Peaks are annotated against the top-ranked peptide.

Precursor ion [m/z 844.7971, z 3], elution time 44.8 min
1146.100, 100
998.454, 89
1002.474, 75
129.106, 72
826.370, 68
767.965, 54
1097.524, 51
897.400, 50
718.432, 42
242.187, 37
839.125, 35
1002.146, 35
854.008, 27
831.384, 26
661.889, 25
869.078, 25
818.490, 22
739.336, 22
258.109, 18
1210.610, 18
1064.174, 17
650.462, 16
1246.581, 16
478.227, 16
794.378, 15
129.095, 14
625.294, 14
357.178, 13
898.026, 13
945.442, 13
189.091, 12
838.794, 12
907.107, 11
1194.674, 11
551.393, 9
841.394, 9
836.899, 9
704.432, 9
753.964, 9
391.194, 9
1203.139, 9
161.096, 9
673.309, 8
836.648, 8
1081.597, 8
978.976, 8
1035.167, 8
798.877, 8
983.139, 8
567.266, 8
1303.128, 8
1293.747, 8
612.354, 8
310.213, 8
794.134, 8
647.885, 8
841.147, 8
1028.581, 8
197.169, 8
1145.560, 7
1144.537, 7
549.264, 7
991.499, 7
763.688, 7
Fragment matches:
391.19	y3 +SER
478.23	y4 +S
625.29	y5 +F
739.34	y6 +N
826.37	y7 +S
897.40	y8 +A
998.45	y9 +T
1097.52	y10 +V
549.26	y10 2+
1210.61	y11 +I
991.50	y18 2+
1146.10	y21 2+ +PVL
242.19	b2 +KI
551.39	b5 +PVL
650.46	b6 +V
612.35	b11 2+
661.89	b12 2+ +V
718.43	b13 2+ +I
767.97	b14 2+ +V
818.49	b15 2+ +T
854.01	b16 2+ +A
838.79	parent-H2O 3+
839.13	parent-NH3 3+
310.21	int(IPV)
Sequences that fit:
1. KIPVLVQSKDDVIVTASNFSSER (prob. 0.99)
Modifications: none | Chemical formula: C111H186N30O37 | Calculated mass: 2531.3595 Da | Precursor error: +3.9 ppm | Bonds covered: 13 of 22 | Source protein: GTP-binding protein 1 (GTPBP1, O00178)

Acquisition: The sample was sourced from Homo sapiens. Protein cleavage by trypsin. Note that fragmentation was by HCD.